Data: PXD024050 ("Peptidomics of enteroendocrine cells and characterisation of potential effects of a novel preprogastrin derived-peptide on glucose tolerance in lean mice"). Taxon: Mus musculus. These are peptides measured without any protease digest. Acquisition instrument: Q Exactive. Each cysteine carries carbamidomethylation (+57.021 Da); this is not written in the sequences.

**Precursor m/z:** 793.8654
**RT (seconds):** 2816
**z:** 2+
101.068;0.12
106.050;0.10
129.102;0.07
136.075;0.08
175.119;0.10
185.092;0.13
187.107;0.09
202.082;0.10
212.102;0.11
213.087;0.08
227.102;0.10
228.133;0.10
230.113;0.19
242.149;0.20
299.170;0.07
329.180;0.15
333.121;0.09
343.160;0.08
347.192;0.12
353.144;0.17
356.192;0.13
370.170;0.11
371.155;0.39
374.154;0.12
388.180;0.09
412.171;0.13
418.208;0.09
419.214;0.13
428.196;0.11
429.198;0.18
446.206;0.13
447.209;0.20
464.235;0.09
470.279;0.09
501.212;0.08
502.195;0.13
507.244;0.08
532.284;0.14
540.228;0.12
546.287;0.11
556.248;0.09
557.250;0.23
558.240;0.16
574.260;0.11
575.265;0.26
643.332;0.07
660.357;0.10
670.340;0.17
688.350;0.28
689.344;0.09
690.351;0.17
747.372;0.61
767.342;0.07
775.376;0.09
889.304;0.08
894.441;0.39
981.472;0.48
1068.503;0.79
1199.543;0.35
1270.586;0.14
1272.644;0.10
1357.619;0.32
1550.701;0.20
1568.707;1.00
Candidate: QTSAMSSFGGTGGGSVR (near certain)
Chemical formula: C63H103N21O25S
Monoisotopic mass: 1585.7155 Da
Mass error: +0.5 ppm
Intensity explained: 43%
Bond coverage: 10 of 16
Protein's organism: Mus musculus
Neutral mass: 1585.716 Da
Order not shown by the fragments: Q1-T2, G10-T11, G12-V16
Fragment annotation:
- 175.119: y_1
- 532.284: y_6
- 690.351: y_8
- 747.372: y_9
- 894.441: y_10
- 981.472: y_11
- 1068.503: y_12
- 1199.543: y_13
- 1270.586: y_14
- 1357.619: y_15
- 230.113: b_2
- 388.180: b_4
- 212.102: b_2-H2O
- 213.087: b_2-NH3
- 370.170: b_4-H2O
- 371.155: b_4-NH3
- 501.212: b_5-H2O
- 502.195: b_5-NH3
- 187.107: int SV
- 202.082: int GGS